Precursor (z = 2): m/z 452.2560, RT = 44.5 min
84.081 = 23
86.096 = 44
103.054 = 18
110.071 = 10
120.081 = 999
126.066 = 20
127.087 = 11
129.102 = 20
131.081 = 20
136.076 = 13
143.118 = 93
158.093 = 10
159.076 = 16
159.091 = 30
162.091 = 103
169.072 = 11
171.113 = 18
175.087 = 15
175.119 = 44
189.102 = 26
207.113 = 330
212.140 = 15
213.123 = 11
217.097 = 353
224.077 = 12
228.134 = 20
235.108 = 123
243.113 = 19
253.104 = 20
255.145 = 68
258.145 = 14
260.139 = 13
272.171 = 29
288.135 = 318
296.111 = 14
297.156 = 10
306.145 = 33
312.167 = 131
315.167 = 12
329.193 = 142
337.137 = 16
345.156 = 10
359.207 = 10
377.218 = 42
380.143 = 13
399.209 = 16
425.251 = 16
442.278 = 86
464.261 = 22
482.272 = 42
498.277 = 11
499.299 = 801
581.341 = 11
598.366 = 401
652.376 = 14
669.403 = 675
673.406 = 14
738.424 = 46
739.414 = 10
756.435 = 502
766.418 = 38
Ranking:
  FSAVGLGPR	99%
Elemental formula: C41H66N12O11
Error: +0.1 ppm
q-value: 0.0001
Measured neutral mass: 902.497 Da
Annotation: 120.081 imm. F, 499.299 y5, 669.403 y7, 756.435 y8, 598.366 y6, 217.097 b2-H2O, 207.113 a2, 288.135 b3-H2O, 329.193 y3, 312.167 y3-NH3, 235.108 b2, 143.118 int(AV-CO), 442.278 y4, 255.145 y2-NH3, 738.424 y8-H2O, 86.096 imm. L/I, 175.119 y1, 482.272 y5-NH3, 306.145 b3, 272.171 y2, 131.081 int(SA-CO), 228.134 int(AVG), 171.113 int(AV), 425.251 y4-NH3, 159.076 int(SA), 652.376 y7-NH3, 258.145 int(SAV), 315.167 int(SAVG), 581.341 y6-NH3, 739.414 y8-NH3, 158.093 y1-NH3

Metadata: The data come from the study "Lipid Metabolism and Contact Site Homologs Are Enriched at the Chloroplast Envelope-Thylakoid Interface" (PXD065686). Sample origin: Lathyrus oleraceus. Protease: trypsin. MS used: Orbitrap Eclipse.